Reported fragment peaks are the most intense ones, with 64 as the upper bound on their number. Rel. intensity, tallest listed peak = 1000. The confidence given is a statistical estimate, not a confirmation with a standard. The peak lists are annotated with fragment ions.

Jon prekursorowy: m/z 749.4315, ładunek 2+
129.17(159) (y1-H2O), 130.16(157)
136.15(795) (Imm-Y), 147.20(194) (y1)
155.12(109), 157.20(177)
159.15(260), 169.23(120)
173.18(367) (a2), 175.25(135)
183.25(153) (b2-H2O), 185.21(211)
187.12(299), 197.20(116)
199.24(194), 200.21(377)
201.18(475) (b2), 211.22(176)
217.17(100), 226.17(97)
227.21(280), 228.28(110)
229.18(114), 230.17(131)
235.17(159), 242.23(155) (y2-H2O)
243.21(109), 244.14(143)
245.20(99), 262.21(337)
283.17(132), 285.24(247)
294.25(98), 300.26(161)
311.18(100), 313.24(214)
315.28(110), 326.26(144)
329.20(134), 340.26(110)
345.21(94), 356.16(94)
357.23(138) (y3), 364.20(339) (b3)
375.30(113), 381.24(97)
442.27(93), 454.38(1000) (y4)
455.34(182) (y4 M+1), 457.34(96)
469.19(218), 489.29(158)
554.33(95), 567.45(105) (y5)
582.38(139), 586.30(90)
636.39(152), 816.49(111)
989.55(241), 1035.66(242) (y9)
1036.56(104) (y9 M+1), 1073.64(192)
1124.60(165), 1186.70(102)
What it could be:
  SIYVPEIEIPPIK 0.99
Modified residues: none
Matched intensity: 36%
Bonds covered: 7 of 12
From protein: ATPase family AAA domain-containing protein 3A homolog (551329, A0A7M7GJ41)
Residues: 579-591
Protein's organism: Apis mellifera
Precursor neutral mass: 1496.848 Da
Order taken from the database: S1-I2, P5-E8, P11-I12

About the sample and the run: Species of origin: Apis mellifera. Cleavage enzyme: trypsin. MS/MS on Orbitrap Exploris 240, fragmentation by HCD. Fragment m/z values are accurate only to about 0.5.